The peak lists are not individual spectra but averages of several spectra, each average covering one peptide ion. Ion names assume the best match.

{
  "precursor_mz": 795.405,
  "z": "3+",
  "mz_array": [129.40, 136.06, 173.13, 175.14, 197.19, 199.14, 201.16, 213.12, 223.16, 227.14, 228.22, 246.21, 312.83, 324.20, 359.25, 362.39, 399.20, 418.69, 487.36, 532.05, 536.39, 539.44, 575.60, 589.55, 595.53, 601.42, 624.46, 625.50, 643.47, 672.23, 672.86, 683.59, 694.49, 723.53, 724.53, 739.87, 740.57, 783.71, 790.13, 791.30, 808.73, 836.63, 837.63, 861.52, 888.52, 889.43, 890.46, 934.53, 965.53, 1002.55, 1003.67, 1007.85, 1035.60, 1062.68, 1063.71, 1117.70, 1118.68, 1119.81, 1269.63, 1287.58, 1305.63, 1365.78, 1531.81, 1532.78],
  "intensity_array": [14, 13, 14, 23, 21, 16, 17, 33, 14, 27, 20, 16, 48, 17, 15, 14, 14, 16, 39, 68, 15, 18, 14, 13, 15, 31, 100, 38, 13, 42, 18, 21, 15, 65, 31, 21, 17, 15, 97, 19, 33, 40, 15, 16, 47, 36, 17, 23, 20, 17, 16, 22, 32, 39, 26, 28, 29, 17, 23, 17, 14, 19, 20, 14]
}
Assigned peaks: 175.14 [y1 +R], 246.21 [y2 +A], 359.25 [y3 +L], 487.36 [y4 +Q], 624.46 [y5 +H], 312.83 [y5^2], 723.53 [y6 +V], 362.39 [y6^2], 836.63 [y7 +I], 965.53 [y8 +E], 1062.68 [y9 +P], 532.05 [y9^2], 575.60 [y10^2 +S], 1365.78 [y12 +DT], 683.59 [y12^2], 739.87 [y13^2 +I], 808.73 [y14^2 +H], 539.44 [y14^3], 601.42 [y15^3 +W], 1007.85 [y17^2 +PD], 672.23 [y17^3], 888.52 [b7-H2O], 1002.55 [b8-NH3], 1305.63 [b11-NH3], 625.50 [y5 iso1], 724.53 [y6 iso1], 837.63 [y7 iso1], 1063.71 [y9 iso1]
Best candidate: QLEPDWHIDTSPEIVHQLAR (near certain)
Mods: none; Matched intensity: 54%; Bond coverage: 15 of 19

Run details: Organism: Zea mays. Fragmented using HCD. Expect fragment mass errors of up to 0.5 m/z.